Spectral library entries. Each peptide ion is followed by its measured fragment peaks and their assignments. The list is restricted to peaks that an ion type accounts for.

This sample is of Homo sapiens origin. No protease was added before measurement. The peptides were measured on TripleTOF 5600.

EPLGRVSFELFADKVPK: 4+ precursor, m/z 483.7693
m=120.0820 h=79.4 [immonium F] / m=129.1030 h=16.2 [y1-H2O+] / m=209.0920 h=49.1 [b2-H2O+] / m=226.1590 h=10.7 [y2-H2O+] / m=244.1630 h=38.8 [y2+] /
m=343.2260 h=11.0 [y3+] / m=400.2350 h=9.3 [internal GRVS] / m=414.2300 h=21.8 [internal ADKV] / m=459.2750 h=10.0 [y8++] / m=471.3400 h=9.3 [y4+] /
m=479.2710 h=29.7 [parent-H2O++++] / m=523.8050 h=8.7 [y9++] / m=531.6370 h=100.0 [y14+++] / m=535.3020 h=27.0 [b5-H2O+] / m=569.3310 h=16.4 [y15+++] /
m=586.3620 h=14.0 [y5+] / m=597.3320 h=31.3 [y10++] / m=629.3250 h=10.9 [b11-H2O++] / m=634.3730 h=22.6 [b6-H2O+] / m=640.8420 h=31.4 [y11++] /
m=657.3910 h=63.3 [y6+] / m=721.4060 h=15.0 [b7-H2O+] / m=804.4560 h=31.8 [y7+] / m=917.5620 h=11.0 [y8+] / m=997.5260 h=8.7 [b9-H2O+] /
m=1028.5690 h=12.5 [y9-H2O+] / m=1046.5800 h=15.1 [y9+] / m=1193.6320 h=18.4 [y10+] / m=1280.6930 h=53.9 [y11+]
Estimated probability: 0.99